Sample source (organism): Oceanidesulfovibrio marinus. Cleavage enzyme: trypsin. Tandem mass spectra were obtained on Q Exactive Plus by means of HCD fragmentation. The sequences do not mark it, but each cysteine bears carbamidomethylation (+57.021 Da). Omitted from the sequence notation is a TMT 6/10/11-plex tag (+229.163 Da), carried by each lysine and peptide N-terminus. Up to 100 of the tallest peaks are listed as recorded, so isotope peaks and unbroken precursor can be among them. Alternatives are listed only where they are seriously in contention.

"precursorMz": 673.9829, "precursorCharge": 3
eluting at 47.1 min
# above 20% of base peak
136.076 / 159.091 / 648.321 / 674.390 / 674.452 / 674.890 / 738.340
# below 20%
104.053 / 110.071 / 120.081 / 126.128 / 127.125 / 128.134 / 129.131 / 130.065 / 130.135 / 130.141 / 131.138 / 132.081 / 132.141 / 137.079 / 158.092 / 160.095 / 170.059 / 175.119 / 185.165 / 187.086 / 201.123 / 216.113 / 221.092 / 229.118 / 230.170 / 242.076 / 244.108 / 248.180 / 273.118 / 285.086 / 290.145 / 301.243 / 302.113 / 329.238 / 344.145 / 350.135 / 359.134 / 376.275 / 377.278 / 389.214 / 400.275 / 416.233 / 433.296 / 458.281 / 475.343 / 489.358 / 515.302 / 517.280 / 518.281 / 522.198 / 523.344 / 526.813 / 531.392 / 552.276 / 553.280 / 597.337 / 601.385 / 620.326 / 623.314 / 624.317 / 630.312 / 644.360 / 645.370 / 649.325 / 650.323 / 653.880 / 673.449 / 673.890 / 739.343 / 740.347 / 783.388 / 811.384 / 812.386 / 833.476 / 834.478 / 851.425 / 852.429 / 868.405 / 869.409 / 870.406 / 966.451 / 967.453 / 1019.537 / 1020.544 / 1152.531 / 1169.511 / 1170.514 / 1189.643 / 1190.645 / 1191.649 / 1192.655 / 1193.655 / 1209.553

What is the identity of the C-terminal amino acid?
Residue: arginine (R).

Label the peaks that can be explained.
| m/z | ion |
|---|---|
| 175.119 | y(1) |
| 290.145 | y(2) |
| 389.214 | y(3) |
| 552.276 | y(4) |
| 623.314 | y(5) |
| 738.340 | y(6) |
| 851.425 | y(7) |
| 966.451 | y(8) |
| 1152.531 | y(9) |
| 1209.553 | y(10) |
| 416.233 | b(2) |
| 517.280 | b(3) |
| 648.321 | b(4) |
| 811.384 | b(5) |
| 868.405 | b(6) |
| 1169.511 | b(8) |
| 158.092 | y(1)-NH3 |
| 273.118 | y(2)-NH3 |
| 630.312 | b(4)-H2O |
| 620.326 | a(4) |
| 783.388 | a(5) |
| 201.123 | int DI-CO |
| 216.113 | int GW-CO |
| 221.092 | int YG |
| 229.118 | int DI |
| 244.108 | int GW |
| 302.113 | int WD |
| 344.145 | int DID |
| 350.135 | int DAY |
| 359.134 | int GWD |
| 522.198 | int YGWD |
| 104.053 | M immonium |
| 136.076 | Y immonium |
| 159.091 | W immonium |
| 230.170 | whole tag |
| 126.128 | tag reporter |
| 127.125 | tag reporter |
| 128.134 | tag reporter |
| 129.131 | tag reporter |
| 130.135 | tag reporter |
| 130.141 | tag reporter |
| 131.138 | tag reporter |
| 132.141 | tag reporter 13C |
| 137.079 | Y immonium 13C |
| 160.095 | W immonium 13C |
| 518.281 | b(3) 13C |
| 553.280 | y(4) 13C |
| 624.317 | y(5) 13C |
| 649.325 | b(4) 13C |
| 650.323 | b(4) 13C2 |
| 739.343 | y(6) 13C |
| 740.347 | y(6) 13C2 |
| 812.386 | b(5) 13C |
| 852.429 | y(7) 13C |
| 869.409 | b(6) 13C |
| 870.406 | b(6) 13C2 |
| 967.453 | y(8) 13C |
| 1170.514 | b(8) 13C |

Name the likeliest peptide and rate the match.
* GETMYGWDIDAYVDR: 99%

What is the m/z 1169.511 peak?
The m/z 1169.511 peak is b(8), meaning the first 8 residues (GETMYGWD), charge 1+.

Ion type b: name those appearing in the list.
b2, b3, b4, b5, b6 and b8.